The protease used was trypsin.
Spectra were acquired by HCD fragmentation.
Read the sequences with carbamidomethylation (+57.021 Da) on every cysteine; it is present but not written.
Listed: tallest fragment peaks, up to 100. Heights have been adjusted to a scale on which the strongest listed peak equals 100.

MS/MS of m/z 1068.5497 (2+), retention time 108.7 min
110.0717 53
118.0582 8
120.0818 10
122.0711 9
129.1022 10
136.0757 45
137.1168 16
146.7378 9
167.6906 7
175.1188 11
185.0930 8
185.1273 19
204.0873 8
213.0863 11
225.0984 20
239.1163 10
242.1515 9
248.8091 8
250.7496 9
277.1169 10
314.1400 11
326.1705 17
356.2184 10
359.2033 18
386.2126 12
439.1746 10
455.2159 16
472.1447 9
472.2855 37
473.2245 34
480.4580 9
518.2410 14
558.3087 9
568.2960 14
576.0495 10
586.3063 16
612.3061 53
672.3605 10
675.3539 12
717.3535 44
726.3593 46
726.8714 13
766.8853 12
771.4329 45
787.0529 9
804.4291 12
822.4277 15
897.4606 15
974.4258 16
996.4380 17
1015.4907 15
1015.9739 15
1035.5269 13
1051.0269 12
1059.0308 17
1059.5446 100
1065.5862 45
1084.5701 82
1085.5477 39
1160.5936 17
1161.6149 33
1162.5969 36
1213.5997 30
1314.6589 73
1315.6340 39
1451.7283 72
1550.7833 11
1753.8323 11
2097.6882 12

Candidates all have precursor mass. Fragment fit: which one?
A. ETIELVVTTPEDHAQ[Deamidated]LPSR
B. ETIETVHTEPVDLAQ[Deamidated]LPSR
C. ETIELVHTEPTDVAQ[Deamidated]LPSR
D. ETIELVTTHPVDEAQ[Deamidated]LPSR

C. b and y ions with a match: 9 for A, 5 for B, 14 for C and 10 for D.

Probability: 0.99
Fragment annotation:
- 110.0717: immonium H
- 175.1188: y1
- 185.0930: int. PS
- 213.0863: b2-H2O
- 326.1705: b3-H2O
- 356.2184: int. IEL
- 359.2033: y3
- 455.2159: b4-H2O
- 472.2855: y4
- 473.2245: b4
- 558.3087: a5
- 568.2960: b5-H2O
- 586.3063: b5
- 672.3605: y6
- 717.3535: y13-H2O^2
- 726.3593: y13^2
- 766.8853: y14-H2O^2
- 771.4329: y7
- 804.4291: b7-H2O
- 822.4277: b7
- 1059.5446: prec-H2O^2
- 1084.5701: y10
- 1213.5997: y11
- 1314.6589: y12
- 1451.7283: y13
- 1550.7833: y14